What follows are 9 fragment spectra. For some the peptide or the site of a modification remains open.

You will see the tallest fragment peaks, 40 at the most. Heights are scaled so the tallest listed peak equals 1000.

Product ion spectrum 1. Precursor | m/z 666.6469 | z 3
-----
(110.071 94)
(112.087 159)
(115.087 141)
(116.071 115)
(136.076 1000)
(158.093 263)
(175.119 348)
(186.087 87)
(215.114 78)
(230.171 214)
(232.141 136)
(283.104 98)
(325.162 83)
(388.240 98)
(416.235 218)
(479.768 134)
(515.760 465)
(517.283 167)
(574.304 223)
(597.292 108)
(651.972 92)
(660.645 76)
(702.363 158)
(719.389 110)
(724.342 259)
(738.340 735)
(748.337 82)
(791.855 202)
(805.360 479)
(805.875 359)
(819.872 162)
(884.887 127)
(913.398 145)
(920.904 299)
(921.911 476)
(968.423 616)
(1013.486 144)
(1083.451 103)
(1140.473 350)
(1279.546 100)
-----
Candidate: (+229.16)-GETGQRGDYGD(-18.01)AGYQGR [fairly high]
Precursor error: -0.1 ppm
Order not fixed by the main ion series: G1-E2, D11-G13
Peaks accounted for: 136.076 Imm-Y | 738.340 b13²⁺ | 968.423 y9 | 805.360 y8 | 515.760 b8²⁺ | 1140.473 y11 | 175.119 y1 | 158.093 y1-NH3 | 574.304 b4 | 416.235 b2 | 230.171 whole tag | 791.855 y15²⁺ | 517.283 b3 | 819.872 b14²⁺ | 112.087 Imm-R-NH3 | 702.363 b5 | 1013.486 b8-NH3 | 232.141 y2 | 597.292 b9²⁺ | 1083.451 y10 | 1279.546 y12-NH3 | 283.104 internal GD(-18.01)AG | 388.240 a2 | 186.087 internal GQ | 748.337 y7 | 215.114 y2-NH3 | 660.645 precursor-H2O³⁺

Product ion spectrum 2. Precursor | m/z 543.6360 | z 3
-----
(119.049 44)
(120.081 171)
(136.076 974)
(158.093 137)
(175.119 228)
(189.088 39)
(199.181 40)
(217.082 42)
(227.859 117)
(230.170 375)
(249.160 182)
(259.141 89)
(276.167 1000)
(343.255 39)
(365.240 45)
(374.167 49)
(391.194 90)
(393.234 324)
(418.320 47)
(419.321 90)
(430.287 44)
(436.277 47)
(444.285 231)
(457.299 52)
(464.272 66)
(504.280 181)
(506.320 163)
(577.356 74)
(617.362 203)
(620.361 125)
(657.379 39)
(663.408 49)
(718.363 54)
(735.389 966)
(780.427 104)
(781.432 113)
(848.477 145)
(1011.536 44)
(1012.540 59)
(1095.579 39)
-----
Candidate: (+229.16)-YLNDLYILDTR at M+1 [high]
Order not fixed by the main ion series: none
Peaks accounted for: 276.167 y2 | 136.076 Imm-Y | 735.389 b4 | 230.170 whole tag | 393.234 b1 | 175.119 y1 | 617.362 y5 | 504.280 y4 | 506.320 b2 | 848.477 b5 | 158.093 y1-NH3 | 620.361 b3 | 781.432 y6 M+1 | 780.427 y6 | 391.194 y3 | 259.141 y2-NH3 | 1012.540 b6 M+1 | 718.363 b4-NH3 | 374.167 y3-NH3 | 365.240 a1 | 1011.536 b6 | 217.082 internal DT | 189.088 internal DT-CO

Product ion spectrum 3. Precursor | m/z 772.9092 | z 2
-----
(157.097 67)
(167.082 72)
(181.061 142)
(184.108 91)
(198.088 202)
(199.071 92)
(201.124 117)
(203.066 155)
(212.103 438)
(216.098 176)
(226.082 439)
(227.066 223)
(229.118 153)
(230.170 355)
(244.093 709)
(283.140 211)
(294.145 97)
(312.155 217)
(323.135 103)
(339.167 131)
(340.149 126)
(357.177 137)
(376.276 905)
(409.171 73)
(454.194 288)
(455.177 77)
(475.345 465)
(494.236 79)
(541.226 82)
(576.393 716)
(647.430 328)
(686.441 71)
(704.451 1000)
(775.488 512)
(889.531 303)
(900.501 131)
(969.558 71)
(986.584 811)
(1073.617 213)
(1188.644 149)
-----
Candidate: QDIDSPNAGATVK(+229.16) [high]
Precursor error: -0.4 ppm
Order not fixed by the main ion series: Q1-D2
Peaks accounted for: 704.451 y5 | 376.276 y1 | 986.584 y8 | 576.393 y3 | 244.093 b2 | 775.488 y6 | 475.345 y2 | 226.082 b2-H2O | 212.103 internal PN | 230.170 whole tag | 647.430 y4 | 889.531 y7 | 454.194 b4-H2O | 227.066 b2-NH3 | 1073.617 y9 | 283.140 internal PNA | 216.098 a2 | 203.066 internal DS | 229.118 internal DI | 1188.644 y10 | 357.177 b3 | 339.167 b3-H2O | 340.149 b3-NH3 | 201.124 internal TV | 184.108 internal PN-CO | 541.226 b5-H2O | 455.177 b4-NH3 | 686.441 y5-H2O | 969.558 y8-NH3

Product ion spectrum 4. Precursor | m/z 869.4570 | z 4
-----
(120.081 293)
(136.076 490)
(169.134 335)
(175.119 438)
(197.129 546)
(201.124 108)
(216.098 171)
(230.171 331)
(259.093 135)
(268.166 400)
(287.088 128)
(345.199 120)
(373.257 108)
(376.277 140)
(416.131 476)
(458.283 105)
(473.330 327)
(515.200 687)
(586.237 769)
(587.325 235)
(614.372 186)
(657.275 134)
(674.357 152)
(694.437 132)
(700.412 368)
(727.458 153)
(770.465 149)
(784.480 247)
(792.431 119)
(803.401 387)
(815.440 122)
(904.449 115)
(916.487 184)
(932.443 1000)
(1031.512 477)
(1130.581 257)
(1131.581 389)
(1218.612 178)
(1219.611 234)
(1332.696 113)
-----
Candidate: (+229.16)-DIESEEVVPVALNTSAGSLISSQTDGNGVVVR at M+3 [fairly high]
Order not fixed by the main ion series: P9-I20, S22-Q23, G26-V29
Peaks accounted for: 932.443 b6 | 1031.512 b7 | 175.119 y1 | 268.166 internal PVA | 1131.581 y11 | 803.401 b5 | 700.412 y7 | 230.171 whole tag | 1130.581 b8 | 587.325 b3 | 1219.611 y12 M+1 | 916.487 y9 | 1218.612 y12 | 216.098 internal SAG | 674.357 b4 | 815.440 y8 | 345.199 b1 | 904.449 a6 | 373.257 y3 | 458.283 b2

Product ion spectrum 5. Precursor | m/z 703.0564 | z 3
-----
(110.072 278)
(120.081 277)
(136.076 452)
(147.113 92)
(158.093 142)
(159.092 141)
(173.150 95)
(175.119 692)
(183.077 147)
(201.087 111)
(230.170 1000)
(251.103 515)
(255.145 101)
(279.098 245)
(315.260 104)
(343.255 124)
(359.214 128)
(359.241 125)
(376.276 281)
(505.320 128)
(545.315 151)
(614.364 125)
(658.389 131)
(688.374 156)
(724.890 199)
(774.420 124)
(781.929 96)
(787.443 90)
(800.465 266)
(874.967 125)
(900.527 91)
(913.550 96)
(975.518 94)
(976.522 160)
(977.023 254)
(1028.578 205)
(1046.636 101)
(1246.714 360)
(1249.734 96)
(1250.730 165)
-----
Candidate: (+229.16)-LSDSVEK(+229.16)DDVAEALR at M+2 [medium]
Peaks accounted for: 230.170 whole tag | 175.119 y1 | 545.315 b3 | 158.093 y1-NH3 | 658.389 y6 | 359.241 y3 | 343.255 b1 | 315.260 a1

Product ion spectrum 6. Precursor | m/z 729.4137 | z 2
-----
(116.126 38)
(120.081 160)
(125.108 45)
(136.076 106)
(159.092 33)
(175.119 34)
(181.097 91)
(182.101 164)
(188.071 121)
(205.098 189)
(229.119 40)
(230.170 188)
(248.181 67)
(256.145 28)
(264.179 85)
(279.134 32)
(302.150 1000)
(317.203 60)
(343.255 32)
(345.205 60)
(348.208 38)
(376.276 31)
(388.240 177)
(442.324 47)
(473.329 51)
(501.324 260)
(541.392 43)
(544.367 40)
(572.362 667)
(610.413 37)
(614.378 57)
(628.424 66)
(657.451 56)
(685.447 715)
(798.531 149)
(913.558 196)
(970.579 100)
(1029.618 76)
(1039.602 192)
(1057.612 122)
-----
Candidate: (+229.16)-SALALIDGSVPW [high]
Precursor error: -0.0 ppm
Specificity: one end was not made by the enzyme
Order not fixed by the main ion series: none
Peaks accounted for: 302.150 y2 | 685.447 b5 | 572.362 b4 | 501.324 b3 | 913.558 b7 | 1039.602 b9-H2O | 205.098 y1 | 230.170 whole tag | 388.240 b2 | 798.531 b6 | 1057.612 b9 | 970.579 b8 | 1029.618 a9 | 317.203 b1 | 657.451 a5 | 473.329 a3 | 544.367 a4 | 229.119 internal ID | 159.092 Imm-W

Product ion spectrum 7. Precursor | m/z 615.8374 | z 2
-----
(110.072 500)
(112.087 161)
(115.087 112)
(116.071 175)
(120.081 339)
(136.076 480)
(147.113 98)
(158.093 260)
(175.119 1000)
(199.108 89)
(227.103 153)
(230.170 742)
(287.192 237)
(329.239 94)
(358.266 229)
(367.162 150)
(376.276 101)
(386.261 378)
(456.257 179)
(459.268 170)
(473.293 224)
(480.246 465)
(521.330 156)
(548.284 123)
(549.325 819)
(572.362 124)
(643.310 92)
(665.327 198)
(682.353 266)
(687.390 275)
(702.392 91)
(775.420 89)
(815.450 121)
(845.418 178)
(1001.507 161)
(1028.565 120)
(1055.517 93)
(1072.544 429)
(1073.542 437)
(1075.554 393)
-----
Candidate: (+229.16)-GVYPED(-18.01)ALR [fairly high]
Precursor error: -0.4 ppm
Order not fixed by the main ion series: P4-E5, D6-L8
Peaks accounted for: 175.119 y1 | 549.325 b3 | 230.170 whole tag | 136.076 Imm-Y | 386.261 b2 | 682.353 y6 | 158.093 y1-NH3 | 287.192 b1 | 358.266 a2 | 665.327 y6-NH3 | 456.257 y4 | 845.418 y7 | 112.087 Imm-R-NH3 | 521.330 a3 | 227.103 internal PE | 199.108 internal PE-CO | 775.420 b5

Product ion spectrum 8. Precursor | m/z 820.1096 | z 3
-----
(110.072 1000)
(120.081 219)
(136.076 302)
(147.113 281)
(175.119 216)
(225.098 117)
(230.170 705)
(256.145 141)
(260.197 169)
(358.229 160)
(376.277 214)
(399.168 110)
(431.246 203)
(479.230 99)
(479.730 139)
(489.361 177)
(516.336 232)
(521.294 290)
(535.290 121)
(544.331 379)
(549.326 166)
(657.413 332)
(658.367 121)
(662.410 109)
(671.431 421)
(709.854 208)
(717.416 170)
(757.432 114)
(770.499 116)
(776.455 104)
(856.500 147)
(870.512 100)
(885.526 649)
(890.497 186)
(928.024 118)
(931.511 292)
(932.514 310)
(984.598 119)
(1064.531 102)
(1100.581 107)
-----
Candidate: (+229.16)-QYPVVDHAYDAIVVGAGGAGLR at M+1 [fairly high]
Order not fixed by the main ion series: P3-V4, V5-D6, H7-I12, G15-L21
Peaks accounted for: 110.072 Imm-H | 230.170 whole tag | 932.514 b6 M+1 | 136.076 Imm-Y | 931.511 b6 | 521.294 b2 | 175.119 y1 | 717.416 b4 | 358.229 b1 | 856.500 y10 | 658.367 y8 | 757.432 y9

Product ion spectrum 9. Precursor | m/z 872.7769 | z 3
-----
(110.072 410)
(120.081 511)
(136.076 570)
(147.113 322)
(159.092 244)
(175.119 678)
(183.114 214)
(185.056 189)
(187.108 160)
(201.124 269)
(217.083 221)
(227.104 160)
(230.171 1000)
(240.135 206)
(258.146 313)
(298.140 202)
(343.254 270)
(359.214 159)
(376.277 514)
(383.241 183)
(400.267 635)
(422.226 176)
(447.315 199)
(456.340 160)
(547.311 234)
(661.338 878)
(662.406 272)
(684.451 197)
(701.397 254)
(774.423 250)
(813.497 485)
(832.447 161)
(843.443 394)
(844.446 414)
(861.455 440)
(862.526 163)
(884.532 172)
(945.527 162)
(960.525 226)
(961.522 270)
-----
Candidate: (+229.16)-TEESTEAGTEQDTLEFELK(+229.16) at M+1 [low]; alternatively (+229.16)-ISK(+229.16)YYDC(+57.02)AGDPNSWRLGR [very low]
Peaks accounted for under the best match: 230.171 whole tag | 376.277 y1 | 120.081 Imm-F | 383.241 y4²⁺

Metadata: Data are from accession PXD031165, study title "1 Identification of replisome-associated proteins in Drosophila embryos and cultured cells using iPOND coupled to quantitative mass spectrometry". Biological source: Drosophila melanogaster. Conditions of this sample: extract: iPOND streptavidin pull-down of EdU-labelled nascent chromatin; multiplexed conditions: EdU pulse and thymidine chase replicates. The proteins had been digested by trypsin. Fragmentation: HCD.